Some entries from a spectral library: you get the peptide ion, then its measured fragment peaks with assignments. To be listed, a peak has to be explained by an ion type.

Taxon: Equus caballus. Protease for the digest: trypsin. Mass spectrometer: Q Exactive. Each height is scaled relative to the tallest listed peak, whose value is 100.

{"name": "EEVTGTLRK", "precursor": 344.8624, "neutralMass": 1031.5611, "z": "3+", "mzs": [102.056, 129.103, 130.087, 147.113, 173.129, 183.113, 201.124, 241.082, 287.688, 329.206, 338.212, 416.299, 517.347, 574.369, 675.416], "intensities": [57, 69, 50, 49, 45, 46, 37, 34, 31, 47, 79, 53, 39, 100, 60], "label": ["a1", "y1-H2O", "y1-NH3", "y1", "internal VT-CO", "internal VT-H2O", "internal VT", "b2-H2O", "y5^2+", "y6-H2O^2+", "y6^2+", "y3", "y4", "y5", "y6"]}
Estimated probability: 0.99